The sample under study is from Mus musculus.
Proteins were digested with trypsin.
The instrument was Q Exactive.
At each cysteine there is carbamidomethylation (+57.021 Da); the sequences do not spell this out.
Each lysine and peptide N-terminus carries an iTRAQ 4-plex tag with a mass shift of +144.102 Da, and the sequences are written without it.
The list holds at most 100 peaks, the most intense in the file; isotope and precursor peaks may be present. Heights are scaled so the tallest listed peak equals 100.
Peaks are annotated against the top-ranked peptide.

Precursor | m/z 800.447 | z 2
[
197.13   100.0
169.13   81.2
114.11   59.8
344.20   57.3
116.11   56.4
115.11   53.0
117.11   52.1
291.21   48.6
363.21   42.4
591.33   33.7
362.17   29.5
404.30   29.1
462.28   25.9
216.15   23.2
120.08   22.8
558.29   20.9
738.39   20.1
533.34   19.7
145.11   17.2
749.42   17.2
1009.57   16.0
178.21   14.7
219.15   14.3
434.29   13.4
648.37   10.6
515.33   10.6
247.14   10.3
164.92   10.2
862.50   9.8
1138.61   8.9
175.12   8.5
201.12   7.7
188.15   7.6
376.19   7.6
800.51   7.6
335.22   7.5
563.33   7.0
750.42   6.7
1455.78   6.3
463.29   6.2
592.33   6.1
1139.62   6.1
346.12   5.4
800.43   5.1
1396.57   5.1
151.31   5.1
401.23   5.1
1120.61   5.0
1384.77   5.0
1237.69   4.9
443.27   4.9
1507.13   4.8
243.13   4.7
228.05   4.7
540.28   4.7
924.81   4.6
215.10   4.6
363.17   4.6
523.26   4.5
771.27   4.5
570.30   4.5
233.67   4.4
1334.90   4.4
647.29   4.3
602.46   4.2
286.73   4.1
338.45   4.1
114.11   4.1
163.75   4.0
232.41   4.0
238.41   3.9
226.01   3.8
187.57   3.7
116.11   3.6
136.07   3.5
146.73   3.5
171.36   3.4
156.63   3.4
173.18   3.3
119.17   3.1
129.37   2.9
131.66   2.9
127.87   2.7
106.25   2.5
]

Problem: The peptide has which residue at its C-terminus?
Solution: It is lysine (K).

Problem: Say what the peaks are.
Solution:
- y_1, 291.21
- y_2, 404.30
- y_3, 533.34
- y_4, 648.37
- y_5, 749.42
- y_6, 862.50
- y_7, 1009.57
- y_8, 1138.61
- y_9, 1237.69
- b_1, 216.15
- b_2, 363.21
- b_3, 462.28
- b_4, 591.33
- b_5, 738.39
- y_3-H2O, 515.33
- y_8-H2O, 1120.61
- a_1, 188.15
- a_2, 335.22
- a_3, 434.29
- a_4, 563.33
- FV-CO internal, 219.15
- EI internal, 243.13
- FV internal, 247.14
- TDE internal, 346.12
- FVE internal, 376.19
- FVEF internal, 523.26
- F immonium, 120.08
- tag ion, 145.11
- tag reporter, 114.11
- tag reporter, 114.11
- tag reporter, 115.11
- tag reporter, 116.11
- tag reporter, 116.11
- tag reporter, 117.11
- b_3 iso1, 463.29
- b_4 iso1, 592.33
- y_5 iso1, 750.42
- y_8 iso1, 1139.62

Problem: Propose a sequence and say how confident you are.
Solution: AFVEFLTDEIK, high, 99%